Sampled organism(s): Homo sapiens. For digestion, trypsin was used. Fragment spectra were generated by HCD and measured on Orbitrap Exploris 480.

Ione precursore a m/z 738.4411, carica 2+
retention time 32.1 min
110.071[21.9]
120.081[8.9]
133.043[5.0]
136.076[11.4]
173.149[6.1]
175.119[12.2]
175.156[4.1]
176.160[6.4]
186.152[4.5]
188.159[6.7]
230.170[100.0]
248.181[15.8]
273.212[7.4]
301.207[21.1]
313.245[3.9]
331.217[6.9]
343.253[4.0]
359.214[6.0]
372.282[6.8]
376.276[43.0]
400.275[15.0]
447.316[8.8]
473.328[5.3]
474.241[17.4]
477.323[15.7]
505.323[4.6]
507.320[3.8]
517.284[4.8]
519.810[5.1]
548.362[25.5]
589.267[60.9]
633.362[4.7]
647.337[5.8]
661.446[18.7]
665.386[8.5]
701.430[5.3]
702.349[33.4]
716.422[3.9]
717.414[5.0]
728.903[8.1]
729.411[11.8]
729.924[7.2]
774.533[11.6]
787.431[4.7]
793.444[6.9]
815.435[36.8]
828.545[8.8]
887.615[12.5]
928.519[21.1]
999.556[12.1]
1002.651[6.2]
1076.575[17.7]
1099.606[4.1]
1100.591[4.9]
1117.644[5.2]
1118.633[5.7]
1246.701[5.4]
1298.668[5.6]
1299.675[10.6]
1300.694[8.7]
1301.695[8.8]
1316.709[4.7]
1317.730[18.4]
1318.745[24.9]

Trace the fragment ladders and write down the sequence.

The precursor's neutral mass is 1474.868 Da, given m/z 738.4411 and charge 2+.

y series read C-terminus first; origin at water plus a proton (19.018):
y1 376.276: +357.258 = K(+229.16)
y2 477.323: +101.047 = T
y3 548.362: +71.039 = A
y4 661.446: +113.084 = L/I
y5 774.533: +113.087 = L/I
y6 887.615: +113.082 = L/I
y7 1002.651: +115.036 = D
Last y -> MH+ (whole peptide): 473.22 = a gap, perhaps D + E, after taking off the terminal +229.16

b ions in order from the N-terminus, measured from a proton (1.007):
b1 359.214: +358.207 = E with the terminal +229.16
b2 474.241: +115.027 = D
b3 589.267: +115.026 = D
b4 702.349: +113.082 = L/I
b5 815.435: +113.086 = L/I
b6 928.519: +113.084 = L/I
b7 999.556: +71.037 = A
What remains between the final b ion and the whole peptide (MH+, less water)? 458.31 = a gap, perhaps K(+229.16) + T

The peptide assignment is [TMT6plex]-EDDIIIATK[TMT6plex], for which the calculated mass is 1474.865 Da. Caveat: nothing in these steps tells L from I.

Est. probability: 99%
Marked peaks: [(230.170, "whole tag"), (589.267, "b3"), (376.276, "y1"), (815.435, "b5"), (702.349, "b4"), (548.362, "y3"), (928.519, "b6"), (661.446, "y4"), (474.241, "b2"), (477.323, "y2"), (887.615, "y6"), (999.556, "b7"), (774.533, "y5"), (729.924, "parent-NH3 2+"), (331.217, "a1"), (1002.651, "y7"), (359.214, "b1")]